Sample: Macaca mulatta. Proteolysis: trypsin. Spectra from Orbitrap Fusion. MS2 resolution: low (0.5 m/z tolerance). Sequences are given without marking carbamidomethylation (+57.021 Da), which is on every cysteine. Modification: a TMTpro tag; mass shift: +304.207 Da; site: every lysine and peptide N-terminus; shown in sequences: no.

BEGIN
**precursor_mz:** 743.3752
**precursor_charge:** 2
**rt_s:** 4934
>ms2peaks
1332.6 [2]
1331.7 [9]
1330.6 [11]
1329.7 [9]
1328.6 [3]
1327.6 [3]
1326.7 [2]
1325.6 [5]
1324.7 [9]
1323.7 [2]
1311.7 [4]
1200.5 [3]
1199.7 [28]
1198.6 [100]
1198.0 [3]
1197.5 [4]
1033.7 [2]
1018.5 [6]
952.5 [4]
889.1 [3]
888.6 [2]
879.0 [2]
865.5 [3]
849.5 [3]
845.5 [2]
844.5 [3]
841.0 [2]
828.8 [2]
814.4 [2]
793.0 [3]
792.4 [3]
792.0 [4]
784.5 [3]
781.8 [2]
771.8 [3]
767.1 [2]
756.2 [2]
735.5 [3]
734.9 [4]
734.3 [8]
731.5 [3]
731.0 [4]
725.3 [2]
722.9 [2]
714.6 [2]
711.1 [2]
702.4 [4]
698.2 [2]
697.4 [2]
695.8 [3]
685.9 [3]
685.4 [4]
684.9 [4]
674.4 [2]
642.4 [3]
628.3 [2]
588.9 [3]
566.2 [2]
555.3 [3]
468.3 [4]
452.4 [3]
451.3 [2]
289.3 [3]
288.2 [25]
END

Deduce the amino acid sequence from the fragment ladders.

For the precursor at m/z 743.3752 in charge state 2+, the neutral mass is 1484.736 Da.

We read the y series from the C-terminus, starting from water plus a proton (19.018):
y2 288.2: +269.2 = a gap (could be L/I + R, in either order)
y? 784.5: +496.3 = unidentified residues
y? 1018.5: +234.0 = a gap (could be A + Y, or F + S, or H + P, or M(+15.99) + S, in either order)
Step from the last y ion to MH+: 467.2 = Y with the terminal +304.21

b series from the N-terminal end, starting value H+ (1.007):
b1 468.3: +467.3 = Y with the terminal +304.21
b2 555.3: +87.0 = S
b3 702.4: +147.1 = F
b4 865.5: +163.1 = Y
b5 952.5: +87.0 = S
b7 1198.6: +246.1 = a gap (could be D + M, or F + V, or M(+15.99) + V, in either order)
b8 1311.7: +113.1 = L/I
From the final b ion to the whole peptide (MH+ minus water): 156.0 = R

From these steps alone: YSFYS{246.1}LR. Leu and Ile weigh the same, so both are written L.

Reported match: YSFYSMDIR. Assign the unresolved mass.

MD accounts for the 246.1 gap (calc. 246.067).
Whole peptide: calculated 1484.729 Da, measured 1484.736.

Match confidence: 99%
Fragment assignments:
- 288.2: y2
- 784.5: y6
- 1018.5: y8
- 468.3: b1
- 555.3: b2
- 702.4: b3
- 865.5: b4
- 952.5: b5
- 1198.6: b7
- 1311.7: b8
- 674.4: a3
- 1199.7: b7 M+1